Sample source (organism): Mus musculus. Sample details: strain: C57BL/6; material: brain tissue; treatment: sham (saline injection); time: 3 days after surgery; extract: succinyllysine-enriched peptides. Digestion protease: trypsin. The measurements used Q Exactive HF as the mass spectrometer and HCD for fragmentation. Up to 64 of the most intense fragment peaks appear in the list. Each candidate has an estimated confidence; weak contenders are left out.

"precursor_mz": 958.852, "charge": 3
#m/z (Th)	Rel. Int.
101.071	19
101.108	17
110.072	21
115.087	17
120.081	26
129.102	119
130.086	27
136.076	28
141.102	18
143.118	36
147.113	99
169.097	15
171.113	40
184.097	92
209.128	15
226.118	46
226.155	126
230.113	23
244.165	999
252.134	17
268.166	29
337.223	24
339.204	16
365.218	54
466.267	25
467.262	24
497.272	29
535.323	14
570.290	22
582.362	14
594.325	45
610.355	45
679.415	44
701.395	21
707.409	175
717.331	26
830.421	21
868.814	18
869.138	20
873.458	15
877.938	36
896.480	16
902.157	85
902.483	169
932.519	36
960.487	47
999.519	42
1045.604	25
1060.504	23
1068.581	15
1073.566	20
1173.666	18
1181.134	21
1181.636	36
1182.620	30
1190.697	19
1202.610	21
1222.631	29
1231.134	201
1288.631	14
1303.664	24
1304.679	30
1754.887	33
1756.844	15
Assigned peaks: 101.071 (imm. Q); 101.108 (imm. K); 120.081 (imm. F); 129.102 (y1-H2O); 130.086 (y1-NH3); 141.102 (int AP-CO); 143.118 (a2); 147.113 (y1); 169.097 (int AP); 171.113 (b2); 226.118 (int PQ); 226.155 (y2-H2O); 230.113 (int TQ); 244.165 (y2); 252.134 (int PPG); 268.166 (b3); 337.223 (a4); 339.204 (int QIP); 365.218 (b4); 466.267 (int PPGLT); 467.262 (int QIPQ); 497.272 (int PGLTQ); 535.323 (b6); 570.290 (y5); 594.325 (int PPGLTQ); 610.355 (int PGLTQI); 830.421 (y13^2); 873.458 (y7); 960.487 (y8); 999.519 (y16^2); 1073.566 (y9); 1202.610 (y10); 1303.664 (y11); 1304.679 (y11+i)
Peptide: VAPPGLTQIPQIQK[Succinyl]TEISFRPNDPK
ID confidence: 99%
Alternative assignments: none in contention
PTMs: succinylation on K14
Theoretical neutral mass: 2873.5287 Da
Matched intensity: 62%
Bonds covered: 14 of 24
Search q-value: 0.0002
Source protein: Sodium/potassium-transporting ATPase subunit beta-1 (Atp1b1, P14094)
Residues: 72-96
Order taken from the database: V1-A2, G5-L6, T7-I9, P10-I12, Q13-K14, F19-R20, P21-D23